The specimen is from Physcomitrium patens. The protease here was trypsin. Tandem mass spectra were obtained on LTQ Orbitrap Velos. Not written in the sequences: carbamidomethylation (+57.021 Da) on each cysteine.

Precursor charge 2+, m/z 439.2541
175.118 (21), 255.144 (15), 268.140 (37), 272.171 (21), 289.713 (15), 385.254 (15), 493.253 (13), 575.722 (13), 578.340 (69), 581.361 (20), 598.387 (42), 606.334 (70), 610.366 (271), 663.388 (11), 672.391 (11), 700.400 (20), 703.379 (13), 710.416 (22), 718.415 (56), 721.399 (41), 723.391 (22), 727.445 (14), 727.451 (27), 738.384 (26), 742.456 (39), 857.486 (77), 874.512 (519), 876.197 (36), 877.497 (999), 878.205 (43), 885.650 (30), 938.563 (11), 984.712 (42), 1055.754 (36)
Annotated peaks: p (877.497) | y5 (610.366) | b5 (606.334) | a5 (578.340) | b2 (268.140) | y2 (272.171) | y1 (175.118) | y2-NH3 (255.144) | y3 (385.254) | b4 (493.253)
ID: (pyro)-QRPQIPR, 0.99
Elemental formula: C38H64N14O10; Monoisotopic mass: 876.4930 Da; Precursor mass error: +0.8 ppm; Matched intensity: 56%; Protein: Saccharopine dehydrogenase NADP binding domain-containing protein (LOC112285052, A0A2K1KCV0); Position in protein: 219-225; Protein's organism: Physcomitrium patens; Order not shown by the fragments: Q1-R2, P3-Q4